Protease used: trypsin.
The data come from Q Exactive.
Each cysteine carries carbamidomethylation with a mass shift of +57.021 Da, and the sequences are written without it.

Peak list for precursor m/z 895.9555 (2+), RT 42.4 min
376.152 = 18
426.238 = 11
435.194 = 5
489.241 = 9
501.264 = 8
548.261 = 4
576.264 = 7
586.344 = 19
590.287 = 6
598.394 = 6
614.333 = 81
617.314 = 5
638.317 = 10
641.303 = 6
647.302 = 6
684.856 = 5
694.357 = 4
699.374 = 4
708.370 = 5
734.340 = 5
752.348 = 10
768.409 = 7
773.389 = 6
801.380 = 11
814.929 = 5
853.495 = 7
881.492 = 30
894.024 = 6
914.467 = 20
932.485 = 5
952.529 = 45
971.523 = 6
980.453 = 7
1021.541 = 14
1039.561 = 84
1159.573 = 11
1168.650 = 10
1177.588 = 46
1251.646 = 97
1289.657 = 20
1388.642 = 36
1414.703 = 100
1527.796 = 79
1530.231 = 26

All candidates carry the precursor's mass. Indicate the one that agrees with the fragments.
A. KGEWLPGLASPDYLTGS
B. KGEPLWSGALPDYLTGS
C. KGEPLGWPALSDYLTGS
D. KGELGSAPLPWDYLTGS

A

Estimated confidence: high
Peak assignments: {"y7": 752.348, "y12": 1177.588, "b5": 614.333, "b7": 768.409, "b8": 881.492, "b9": 952.529, "b10": 1039.561, "b12": 1251.646, "b13": 1414.703, "b14": 1527.796, "b15++": 814.929, "y7-H2O": 734.340, "y12-H2O": 1159.573, "b6-NH3": 694.357, "b10-H2O": 1021.541, "b12-H2O++": 617.314, "a8": 853.495, "int. PDY": 376.152, "int. PGLAS": 426.238, "int. PDYLT": 590.287, "int. PDYLTG": 647.302}